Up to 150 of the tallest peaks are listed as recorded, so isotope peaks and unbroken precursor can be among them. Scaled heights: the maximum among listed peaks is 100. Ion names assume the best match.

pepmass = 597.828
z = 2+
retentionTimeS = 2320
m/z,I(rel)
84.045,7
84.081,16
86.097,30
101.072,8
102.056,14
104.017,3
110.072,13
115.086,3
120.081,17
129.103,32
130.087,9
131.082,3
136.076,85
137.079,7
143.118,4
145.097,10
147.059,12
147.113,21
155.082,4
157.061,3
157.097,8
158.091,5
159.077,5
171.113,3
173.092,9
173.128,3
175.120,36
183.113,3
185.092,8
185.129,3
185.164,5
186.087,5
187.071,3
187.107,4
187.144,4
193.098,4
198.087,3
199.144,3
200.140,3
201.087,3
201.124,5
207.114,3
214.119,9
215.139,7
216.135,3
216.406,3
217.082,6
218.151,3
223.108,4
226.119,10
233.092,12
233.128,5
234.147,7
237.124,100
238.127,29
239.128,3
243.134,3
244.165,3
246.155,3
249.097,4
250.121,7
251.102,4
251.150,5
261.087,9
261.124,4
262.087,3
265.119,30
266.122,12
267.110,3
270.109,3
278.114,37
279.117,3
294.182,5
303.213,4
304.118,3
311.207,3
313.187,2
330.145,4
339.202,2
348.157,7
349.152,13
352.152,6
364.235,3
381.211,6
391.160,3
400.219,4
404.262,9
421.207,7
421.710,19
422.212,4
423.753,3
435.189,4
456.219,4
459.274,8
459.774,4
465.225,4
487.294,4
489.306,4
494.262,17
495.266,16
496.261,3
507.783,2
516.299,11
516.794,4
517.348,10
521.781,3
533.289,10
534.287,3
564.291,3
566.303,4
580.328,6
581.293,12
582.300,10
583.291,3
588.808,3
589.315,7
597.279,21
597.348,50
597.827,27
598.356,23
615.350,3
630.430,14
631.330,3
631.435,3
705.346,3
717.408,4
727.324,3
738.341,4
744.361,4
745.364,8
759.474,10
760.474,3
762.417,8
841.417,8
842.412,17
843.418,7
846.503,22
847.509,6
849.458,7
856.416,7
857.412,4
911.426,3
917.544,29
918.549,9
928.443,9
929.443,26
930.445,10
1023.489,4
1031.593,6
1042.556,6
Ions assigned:
y1	175.120
y2	303.213
y3	404.262
y4	517.348
y5	630.430
y6	759.474
y7	846.503
y7++	423.753
y8	917.544
y8++	459.274
y9	1031.593
y9++	516.299
b2	278.114
b3	349.152
y1-NH3	158.091
y9-NH3++	507.783
b2-NH3	261.087
a2	250.121
parent-NH3++	589.315
parent++	597.827
Imm-E-H2O	84.045
Imm-K-NH3	84.081
Imm-L/I	86.097
Imm-E	102.056
Imm-Y	136.076
Imm-Y iso1	137.079
b2 iso1	279.117
y8++ iso1	459.774
y5 iso1	631.435
y6 iso1	760.474
y7 iso1	847.509
y8 iso1	918.549
Possible peptides:
1. YNASELLTKR (prob. 99%)
Modifications: none | Calculated mass: 1193.6404 Da | Intensity explained: 32% | Protein's organism: Ectocarpus siliculosus | Order taken from the database: none

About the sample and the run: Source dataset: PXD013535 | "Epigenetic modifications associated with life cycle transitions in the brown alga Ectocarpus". This one is from Ectocarpus siliculosus. Experimental condition: strain: Ec32; material: histones from isolated nuclei; extract: acid-extracted histones, SDS-PAGE gel band, protease digest. The digest was prepared with trypsin. Acquired on Q Exactive HF-X with HCD.